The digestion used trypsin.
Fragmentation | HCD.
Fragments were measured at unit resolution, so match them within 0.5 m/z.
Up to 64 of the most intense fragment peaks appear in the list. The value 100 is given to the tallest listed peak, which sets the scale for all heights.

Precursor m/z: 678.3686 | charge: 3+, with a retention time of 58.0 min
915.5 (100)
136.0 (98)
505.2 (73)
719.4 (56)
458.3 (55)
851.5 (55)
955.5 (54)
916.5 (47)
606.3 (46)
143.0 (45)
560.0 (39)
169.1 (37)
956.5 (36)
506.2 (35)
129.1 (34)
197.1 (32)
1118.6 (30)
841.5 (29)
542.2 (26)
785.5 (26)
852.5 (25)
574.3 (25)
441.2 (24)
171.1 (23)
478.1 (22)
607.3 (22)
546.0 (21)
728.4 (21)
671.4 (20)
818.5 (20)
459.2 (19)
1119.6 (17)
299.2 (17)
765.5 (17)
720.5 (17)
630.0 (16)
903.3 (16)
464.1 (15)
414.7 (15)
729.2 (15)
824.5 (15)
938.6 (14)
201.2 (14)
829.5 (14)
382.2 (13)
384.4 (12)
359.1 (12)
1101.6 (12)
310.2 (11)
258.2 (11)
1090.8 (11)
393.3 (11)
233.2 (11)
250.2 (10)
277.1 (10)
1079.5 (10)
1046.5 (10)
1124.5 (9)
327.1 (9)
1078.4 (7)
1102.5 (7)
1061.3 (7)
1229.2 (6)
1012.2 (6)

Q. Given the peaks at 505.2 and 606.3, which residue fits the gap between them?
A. The interval measures 101.1 and matches threonine (T), residue mass 101.0.

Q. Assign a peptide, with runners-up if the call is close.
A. GIQKFPGINYPVLTPNM[Oxidation]K
How sure: secure

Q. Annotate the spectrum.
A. 129.1 y(1)-18, 136.0 imm Y, 143.0 a(2), 171.1 b(2), 277.1 y(2)-17, 299.2 b(3), 458.3 y(8)(2+), 505.2 y(4), 560.0 b(10)(2+), 574.3 b(5), 606.3 y(5), 607.3 y(5) M+1, 671.4 b(6), 719.4 y(6), 720.5 y(6) M+1, 728.4 b(7), 818.5 y(7), 824.5 b(8)-17, 841.5 b(8), 915.5 y(8), 916.5 y(8) M+1, 955.5 b(9), 956.5 b(9) M+1, 1078.4 y(9), 1101.6 b(10)-17, 1102.5 b(10)-17 M+1, 1118.6 b(10), 1119.6 b(10) M+1

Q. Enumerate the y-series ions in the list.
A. y4, y5, y6, y7, y8 and y9.

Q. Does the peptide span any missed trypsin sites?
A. Yes, 1: after K4.

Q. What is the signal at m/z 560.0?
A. m/z 560.0 is labelled b(10)(2+), which refers to the first 10 residues (GIQKFPGINY), charge 2+.

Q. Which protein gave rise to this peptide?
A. Hydroxymethylglutaryl-CoA lyase, mitochondrial (Hmgcl, P38060), residues 94 to 111.